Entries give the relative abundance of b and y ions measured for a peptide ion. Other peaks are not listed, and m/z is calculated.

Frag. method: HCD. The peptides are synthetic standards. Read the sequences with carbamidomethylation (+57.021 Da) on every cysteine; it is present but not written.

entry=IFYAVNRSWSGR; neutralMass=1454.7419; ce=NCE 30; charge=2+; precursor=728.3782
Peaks
175.119/81.3 <y1>
232.140/8.8 <y2>
261.160/100.0 <b2>
319.172/14.3 <y3>
424.223/36.3 <b3>
481.252/11.0 <y8 2+>
495.260/15.4 <b4>
505.252/8.8 <y4>
592.284/43.9 <y5>
598.302/31.9 <y10 2+>
671.836/29.7 <y11 2+>
864.473/13.2 <b7>
1137.584/26.4 <b9>
1224.616/12.1 <b10>
1281.637/42.8 <b11>

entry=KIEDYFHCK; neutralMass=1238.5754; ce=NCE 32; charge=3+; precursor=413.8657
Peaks
147.113/9.0 <y1>
222.605/22.0 <y3 2+>
242.186/4.0 <b2>
296.139/13.0 <y4 2+>
307.143/100.0 <y2>
371.229/7.0 <b3>
377.671/16.0 <y5 2+>
435.184/7.0 <y6 2+>
444.202/96.0 <y3>
486.256/18.0 <b4>
499.705/6.0 <y7 2+>
556.247/8.0 <y8 2+>
591.271/32.0 <y4>
649.319/5.0 <b5>
754.334/14.0 <y5>
796.388/1.0 <b6>
869.361/22.0 <y6>
998.404/18.0 <y7>

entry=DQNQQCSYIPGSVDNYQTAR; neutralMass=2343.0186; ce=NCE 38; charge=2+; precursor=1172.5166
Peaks
175.119/6.0 <y1>
244.093/11.0 <b2>
246.156/3.0 <y2>
347.204/3.0 <y3>
358.136/5.0 <b3>
475.262/4.0 <y4>
486.194/8.0 <b4>
614.253/5.0 <b5>
638.326/4.0 <y5>
752.369/30.0 <y6>
867.396/5.0 <y7>
966.464/2.0 <y8>
1053.496/3.0 <y9>
1110.517/5.0 <y10>
1207.570/100.0 <y11>
1320.654/10.0 <y12>
1483.718/4.0 <y13>
1570.750/2.0 <y14>
1730.780/1.0 <y15>

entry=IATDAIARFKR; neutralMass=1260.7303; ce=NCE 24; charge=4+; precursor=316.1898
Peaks
175.119/17.0 <y1>
185.128/12.0 <b2>
225.645/4.0 <y3 2+>
264.173/4.0 <y6 3+>
286.176/2.0 <b3>
287.852/1.0 <y7 3+>
303.214/3.0 <y2>
303.695/3.0 <y4 2+>
339.214/100.0 <y5 2+>
359.877/5.0 <y9 3+>
363.213/1.0 <b10 3+>
383.556/5.0 <y10 3+>
395.756/43.0 <y6 2+>
401.203/8.0 <b4>
431.275/29.0 <y7 2+>
450.282/4.0 <y3>
472.240/4.0 <b5>
480.269/12.0 <b9 2+>
488.788/72.0 <y8 2+>
539.312/32.0 <y9 2+>

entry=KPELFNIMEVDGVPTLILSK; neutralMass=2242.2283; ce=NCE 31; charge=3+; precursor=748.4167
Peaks
147.113/4.0 <y1>
226.155/2.0 <b2>
234.145/7.0 <y2>
347.229/12.0 <y3>
365.200/2.0 <b6 2+>
386.252/23.0 <y7 2+>
421.742/3.0 <b7 2+>
460.313/8.0 <y4>
468.282/6.0 <b4>
487.262/5.0 <b8 2+>
551.784/5.0 <b9 2+>
573.397/5.0 <y5>
615.350/7.0 <b5>
674.445/6.0 <y6>
687.342/1.0 <b12 2+>
729.393/22.0 <b6>
771.497/100.0 <y7>
842.477/45.0 <b7>
870.566/5.0 <y8>
927.587/19.0 <y9>
973.518/18.0 <b8>
1009.548/2.0 <y18 2+>
1042.614/26.0 <y10>
1102.560/30.0 <b9>
1141.683/7.0 <y11>
1201.629/4.0 <b10>
1270.725/6.0 <y12>
1316.656/1.0 <b11>
1373.677/11.0 <b12>
1401.766/2.0 <y13>
1472.745/4.0 <b13>

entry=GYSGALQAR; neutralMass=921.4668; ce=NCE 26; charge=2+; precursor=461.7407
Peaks
175.119/3.0 <y1>
221.092/21.0 <b2>
246.156/7.0 <y2>
279.672/2.0 <y5 2+>
308.124/6.0 <b3>
351.698/6.0 <y7 2+>
374.215/16.0 <y3>
436.183/2.0 <b5>
487.299/30.0 <y4>
558.336/14.0 <y5>
615.357/38.0 <y6>
702.389/100.0 <y7>